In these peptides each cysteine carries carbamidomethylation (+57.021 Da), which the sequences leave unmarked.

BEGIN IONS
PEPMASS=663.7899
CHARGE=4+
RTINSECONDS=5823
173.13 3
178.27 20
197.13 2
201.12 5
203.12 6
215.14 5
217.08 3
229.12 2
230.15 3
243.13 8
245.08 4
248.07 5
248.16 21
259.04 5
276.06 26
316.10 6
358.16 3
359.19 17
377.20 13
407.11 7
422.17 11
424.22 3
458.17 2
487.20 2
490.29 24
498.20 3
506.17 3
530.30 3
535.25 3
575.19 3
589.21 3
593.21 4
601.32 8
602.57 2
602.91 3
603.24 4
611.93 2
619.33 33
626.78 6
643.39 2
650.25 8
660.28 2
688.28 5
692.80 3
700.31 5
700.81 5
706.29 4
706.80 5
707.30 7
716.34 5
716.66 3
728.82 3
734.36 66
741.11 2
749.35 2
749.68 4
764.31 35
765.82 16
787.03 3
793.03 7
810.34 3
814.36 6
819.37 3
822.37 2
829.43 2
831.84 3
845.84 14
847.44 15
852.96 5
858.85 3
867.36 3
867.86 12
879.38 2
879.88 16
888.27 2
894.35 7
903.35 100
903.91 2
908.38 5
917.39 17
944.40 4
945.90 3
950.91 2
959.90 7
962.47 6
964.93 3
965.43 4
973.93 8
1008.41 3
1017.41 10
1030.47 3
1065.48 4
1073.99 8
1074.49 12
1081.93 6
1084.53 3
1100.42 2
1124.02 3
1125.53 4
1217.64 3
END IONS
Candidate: DCMVSLIVDNNLDYDLDEIETK, carrying a calcium ion in place of two protons (+37.947 Da) at an undetermined site [90%]
Neutral mass: 2651.130 Da
Fragment ions: 734.36 y6 | 619.33 y5 | 276.06 b2 | 490.29 y4 | 248.16 y2 | 917.39 y15++ | 359.19 y3-H2O | 847.44 y7 | 377.20 y3 | 1074.49 y18++ isotope | 867.86 y14++ | 973.93 y16++ | 243.13 int. EI | 601.32 y5-H2O | 1073.99 y18++ | 407.11 b3 | 962.47 y8 | 248.07 a2 | 201.12 int. SL | 908.38 y15-H2O++ | 716.34 y6-H2O | 688.28 b6-H2O | 215.14 int. EI-CO | 706.29 b6 | 245.08 int. DE | 593.21 b5 | 965.43 y16-NH3++ | 1065.48 y18-NH3++ | 1125.53 y9 | 858.85 y14-H2O++ | 230.15 y2-H2O | 424.22 y7++ | 506.17 b4 | 217.08 int. DE-CO | 1030.47 y17++ | 173.13 int. SL-CO | 575.19 b5-H2O | 819.37 b7 | 964.93 y16-H2O++ | 358.16 int. LDE | 229.12 int. LD | 829.43 y7-H2O | 487.20 int. DEIE

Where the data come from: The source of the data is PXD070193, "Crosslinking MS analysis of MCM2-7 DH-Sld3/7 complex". Taxonomy: Saccharomyces cerevisiae. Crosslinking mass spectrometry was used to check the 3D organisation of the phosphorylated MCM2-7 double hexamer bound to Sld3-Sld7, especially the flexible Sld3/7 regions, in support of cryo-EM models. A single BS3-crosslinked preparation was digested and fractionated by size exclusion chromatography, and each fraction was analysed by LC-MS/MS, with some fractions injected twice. Sample details: run type: fraction series; material: purified MCM2-7 double hexamer-Sld3/Sld7 protein complex; treatment: BS3 crosslinking; dose: 5 mM BS3; extract: tryptic peptides, size exclusion enriched crosslinked peptides; fraction: SEC fraction 8. The protein sample was treated with trypsin for digestion. Instrument for these spectra: Orbitrap Fusion Lumos.